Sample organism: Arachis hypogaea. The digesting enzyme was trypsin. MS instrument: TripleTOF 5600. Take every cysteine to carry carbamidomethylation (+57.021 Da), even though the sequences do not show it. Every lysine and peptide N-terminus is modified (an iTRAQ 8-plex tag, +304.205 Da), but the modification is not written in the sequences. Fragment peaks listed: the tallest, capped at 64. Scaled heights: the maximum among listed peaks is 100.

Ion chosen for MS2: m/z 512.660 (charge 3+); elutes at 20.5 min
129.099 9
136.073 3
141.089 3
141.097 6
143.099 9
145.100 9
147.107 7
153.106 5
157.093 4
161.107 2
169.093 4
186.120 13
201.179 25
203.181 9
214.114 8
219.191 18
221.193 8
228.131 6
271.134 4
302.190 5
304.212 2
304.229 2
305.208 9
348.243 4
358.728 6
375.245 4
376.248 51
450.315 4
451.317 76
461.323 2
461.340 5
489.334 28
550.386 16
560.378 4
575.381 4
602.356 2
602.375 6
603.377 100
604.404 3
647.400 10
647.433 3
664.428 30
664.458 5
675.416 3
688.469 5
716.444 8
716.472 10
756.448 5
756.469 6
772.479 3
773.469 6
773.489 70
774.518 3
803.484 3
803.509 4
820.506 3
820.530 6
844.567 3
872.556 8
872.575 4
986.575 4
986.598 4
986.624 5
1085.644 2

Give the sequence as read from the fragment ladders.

The precursor has m/z 512.660 and charge 3+, which gives a neutral mass of 1534.958 Da.

Series: y; read from: C-terminus; start: water plus a proton (19.018):
y1 451.317: +432.299 = K(+304.21)
y2 550.386: +99.069 = V
y3 664.428: +114.042 = N
y(n) 820.530: +156.102 = a gap consistent with R, or G + V
From the end of the y ladder to the whole peptide (MH+): 715.44 = a gap of unknown composition

b ions: N-terminus first, starting mass one proton (1.007):
b1 376.248: +375.241 = A with the terminal +304.21
b2 489.334: +113.086 = L/I
b3 603.377: +114.043 = N
b4 716.472: +113.095 = L/I
b5 773.489: +57.017 = G
b6 872.556: +99.067 = V
b7 986.598: +114.042 = N
From: last b ion; to: whole peptide (MH+ - H2O); difference: 531.36 = a gap consistent with K(+304.21) + V

Peptide match ALNLGVNVK; calc. mass 1534.966 Da. The ladders do not distinguish L from I.

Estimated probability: 99%
Labelled peaks:
m/z 603.377: b3
m/z 451.317: y1
m/z 773.489: b5
m/z 376.248: b1
m/z 664.428: y3
m/z 489.334: b2
m/z 550.386: y2
m/z 647.400: y3-NH3
m/z 716.472: b4
m/z 872.556: b6
m/z 820.530: y5
m/z 688.469: a4
m/z 461.340: a2
m/z 756.448: b5-NH3
m/z 575.381: a3
m/z 986.598: b7
m/z 803.484: y5-NH3
m/z 1085.644: b8